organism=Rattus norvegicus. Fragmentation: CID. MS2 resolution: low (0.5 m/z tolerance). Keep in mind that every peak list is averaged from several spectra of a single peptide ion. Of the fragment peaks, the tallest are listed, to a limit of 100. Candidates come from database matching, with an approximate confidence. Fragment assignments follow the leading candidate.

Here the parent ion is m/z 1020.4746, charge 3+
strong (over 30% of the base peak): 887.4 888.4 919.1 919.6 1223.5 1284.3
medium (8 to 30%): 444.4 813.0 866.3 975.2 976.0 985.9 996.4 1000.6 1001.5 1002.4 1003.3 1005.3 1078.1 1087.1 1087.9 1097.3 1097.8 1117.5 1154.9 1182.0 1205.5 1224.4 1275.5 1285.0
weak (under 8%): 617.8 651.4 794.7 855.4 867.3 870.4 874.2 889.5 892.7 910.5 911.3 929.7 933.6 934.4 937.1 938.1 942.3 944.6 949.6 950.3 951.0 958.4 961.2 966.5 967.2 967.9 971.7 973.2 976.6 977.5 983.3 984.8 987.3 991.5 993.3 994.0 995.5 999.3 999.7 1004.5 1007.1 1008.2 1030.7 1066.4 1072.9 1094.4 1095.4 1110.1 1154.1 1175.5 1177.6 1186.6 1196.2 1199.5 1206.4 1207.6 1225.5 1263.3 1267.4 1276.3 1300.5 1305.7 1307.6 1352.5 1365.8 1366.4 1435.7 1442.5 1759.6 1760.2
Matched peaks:
887.4  y7
444.4  y7^2
1000.6  y8 +I
1186.6  y9 +W
1300.5  y10 +N
813.0  y13^2 +PQV
919.1  y15^2 +PD
975.2  y16^2 +I
1097.3  y18^2 +ED
1154.1  y19^2 +L
1284.3  y21^2 +PY
1365.8  y22^2 +Y
866.3  b7
995.5  b8 +E
1223.5  b10 +DI
1435.7  b12 +PD
1087.1  b18^2
977.5  b8-H2O
1205.5  b10-H2O
1078.1  b18-H2O^2
1275.5  y21-H2O^2 or y21-NH3^2
867.3  b7 13C
888.4  y7 13C
1206.4  b10-H2O 13C
1224.4  b10 13C
Suggested sequence: DTIYPYLEDIPDPQVNWIPC(+57.02)DNPER 0.99
Modified residues: carbamidomethylation on C20
Intensity explained: 47%
Backbone bonds with an ion: 12 of 24
Order taken from the database: D1-I3, P5-Y6, P11-D12, P13-V15, P19-R25